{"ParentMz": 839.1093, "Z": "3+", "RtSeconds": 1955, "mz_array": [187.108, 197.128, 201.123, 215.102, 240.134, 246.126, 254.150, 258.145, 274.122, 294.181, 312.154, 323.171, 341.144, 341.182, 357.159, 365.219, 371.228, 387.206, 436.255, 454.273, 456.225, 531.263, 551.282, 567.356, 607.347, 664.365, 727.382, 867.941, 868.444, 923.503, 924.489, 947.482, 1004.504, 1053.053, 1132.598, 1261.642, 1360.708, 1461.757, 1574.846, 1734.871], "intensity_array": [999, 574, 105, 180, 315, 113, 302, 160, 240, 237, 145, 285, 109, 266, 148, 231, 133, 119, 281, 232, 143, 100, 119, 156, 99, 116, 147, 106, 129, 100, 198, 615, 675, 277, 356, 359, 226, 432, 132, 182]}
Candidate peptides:
1. DVPVGSIIC[+57.0215]ITVEKPQDIE[+57.0215]AFK - 0.70
Neutral mass: 2514.306 Da
Peak identities:
187.108 → a2
197.128 → int. VP
201.123 → int. SI
215.102 → b2
240.134 → int. EK-H2O
246.126 → int. IC[+57.0215]-CO
254.150 → int. PVG
258.145 → int. EK
274.122 → int. IC[+57.0215]
294.181 → y2
312.154 → b3
341.144 → int. PQD
341.182 → int. PVGS
365.219 → y3
371.228 → int. GSII
387.206 → int. IIC[+57.0215]
551.282 → y4
664.365 → y5
867.941 → y14++
868.444 → y14++ M+1
924.489 → y15++
1004.504 → y8
1053.053 → y18++
1132.598 → y9
1261.642 → y10
1360.708 → y11
1461.757 → y12
1574.846 → y13
1734.871 → y14

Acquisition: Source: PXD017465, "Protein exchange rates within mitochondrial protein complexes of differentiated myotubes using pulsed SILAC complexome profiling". The sample material stems from Mus musculus. The sample: strain: C2C12; material: differentiated myotubes, mitochondrial fraction; treatment: pulsed SILAC heavy arginine and lysine; time: 6 hours labelling. Enzyme used for proteolysis: trypsin. The measurements used Q Exactive as the mass spectrometer and HCD for fragmentation.